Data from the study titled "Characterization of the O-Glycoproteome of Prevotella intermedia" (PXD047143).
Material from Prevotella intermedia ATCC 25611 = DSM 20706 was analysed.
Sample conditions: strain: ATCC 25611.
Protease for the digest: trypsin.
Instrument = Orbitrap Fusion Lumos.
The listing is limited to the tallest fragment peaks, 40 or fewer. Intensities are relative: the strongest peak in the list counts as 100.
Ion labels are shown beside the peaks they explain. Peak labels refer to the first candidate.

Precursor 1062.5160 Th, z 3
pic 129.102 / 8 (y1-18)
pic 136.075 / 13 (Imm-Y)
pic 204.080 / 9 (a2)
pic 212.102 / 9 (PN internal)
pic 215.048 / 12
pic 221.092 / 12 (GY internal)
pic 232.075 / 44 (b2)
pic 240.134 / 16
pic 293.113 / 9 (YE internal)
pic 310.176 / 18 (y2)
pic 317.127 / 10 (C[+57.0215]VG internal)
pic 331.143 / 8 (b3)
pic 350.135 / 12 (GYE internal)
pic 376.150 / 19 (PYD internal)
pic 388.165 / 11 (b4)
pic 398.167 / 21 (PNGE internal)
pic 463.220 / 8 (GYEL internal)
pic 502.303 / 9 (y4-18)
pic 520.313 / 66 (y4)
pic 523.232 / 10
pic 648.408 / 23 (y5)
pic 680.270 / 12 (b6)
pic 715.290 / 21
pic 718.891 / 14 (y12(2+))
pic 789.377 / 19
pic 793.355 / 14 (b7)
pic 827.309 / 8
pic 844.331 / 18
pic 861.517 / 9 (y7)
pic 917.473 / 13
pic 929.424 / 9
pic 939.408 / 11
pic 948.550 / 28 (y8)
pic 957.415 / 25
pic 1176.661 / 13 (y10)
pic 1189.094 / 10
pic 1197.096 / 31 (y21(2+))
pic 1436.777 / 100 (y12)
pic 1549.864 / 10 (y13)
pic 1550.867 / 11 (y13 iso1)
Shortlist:
  AC[+57.0215]VGYELPNGETTDELPYDISNVKPIYK 0.90
PTMs: carbamidomethylation on C2; Monoisotopic mass: 3184.5274 Da; Error: -0.4 ppm; Bonds covered: 13 of 27; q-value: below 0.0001; Protein: Adenylosuccinate synthetase (purA, A0A2G8ICI1); Measured neutral mass: 3184.526 Da; Order taken from the database: A1-C2, Y5-E6, P8-E15, P17-Y18, D19-I20, N22-V23, P25-I26, Y27-K28